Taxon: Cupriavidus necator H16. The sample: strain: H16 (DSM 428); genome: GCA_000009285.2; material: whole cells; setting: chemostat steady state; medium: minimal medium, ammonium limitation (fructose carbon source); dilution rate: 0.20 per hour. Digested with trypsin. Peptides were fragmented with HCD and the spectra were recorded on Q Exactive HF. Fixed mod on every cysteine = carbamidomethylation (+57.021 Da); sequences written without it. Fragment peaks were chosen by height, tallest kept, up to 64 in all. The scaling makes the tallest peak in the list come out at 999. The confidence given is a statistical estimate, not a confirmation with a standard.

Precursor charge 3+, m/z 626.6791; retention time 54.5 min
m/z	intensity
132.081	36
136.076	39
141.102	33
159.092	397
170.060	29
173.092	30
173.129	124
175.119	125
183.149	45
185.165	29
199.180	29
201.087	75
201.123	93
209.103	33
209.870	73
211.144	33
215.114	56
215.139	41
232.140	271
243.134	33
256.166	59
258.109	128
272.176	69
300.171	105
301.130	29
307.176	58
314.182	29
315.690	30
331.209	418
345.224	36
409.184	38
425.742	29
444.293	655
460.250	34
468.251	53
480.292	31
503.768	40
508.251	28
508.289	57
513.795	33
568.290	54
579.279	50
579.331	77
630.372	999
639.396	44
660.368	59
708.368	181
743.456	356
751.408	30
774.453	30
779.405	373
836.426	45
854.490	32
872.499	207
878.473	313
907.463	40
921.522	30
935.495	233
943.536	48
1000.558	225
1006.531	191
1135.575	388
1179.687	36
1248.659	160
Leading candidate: SLVAHAEAVGAELWLVGR
How sure: almost certain, 99%
Other candidates: none close
Modifications: none | Elemental formula: C85H136N24O24 | Calculated monoisotopic mass: 1877.0159 Da | Error: -0.2 ppm | Bond coverage: 13 of 17 | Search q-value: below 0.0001 | Protein match: Dihydrofolate synthase/folylpolyglutamate synthase (folC, Q0K8H9) | Protein positions: 205-222 | Taxon: Cupriavidus necator | Order taken from the database: S1-L2, V3-H5, A6-E7
Fragment matches:
132.081	36	none
136.076	39	none
141.102	33	none
159.092	397	imm W
170.060	29	none
173.092	30	int. AE-CO
173.129	124	a2
175.119	125	y1
183.149	45	none
185.165	29	none
199.180	29	none
201.087	75	int. AE
201.123	93	b2
209.103	33	int. AH
209.870	73	none
211.144	33	none
215.114	56	y2-NH3
215.139	41	int. EL-CO
232.140	271	y2
243.134	33	int. EL
256.166	59	none
258.109	128	int. GAE
272.176	69	int. LW-CO
300.171	105	int. LW
301.130	29	none
307.176	58	y5-NH3++
314.182	29	y3-NH3
315.690	30	y5++
331.209	418	y3
345.224	36	none
409.184	38	int. AHAE
425.742	29	none
444.293	655	y4
460.250	34	none
468.251	53	b10++
480.292	31	a5
503.768	40	b11++
508.251	28	none
508.289	57	b5
513.795	33	none
568.290	54	b12++
579.279	50	none
579.331	77	none
630.372	999	y5
639.396	44	none
660.368	59	none
708.368	181	b7
743.456	356	y6
751.408	30	a8
774.453	30	none
779.405	373	b8
836.426	45	none
854.490	32	y7-H2O
872.499	207	y7
878.473	313	b9
907.463	40	none
921.522	30	none
935.495	233	b10
943.536	48	y8
1000.558	225	y9
1006.531	191	b11
1135.575	388	b12
1179.687	36	none
1248.659	160	b13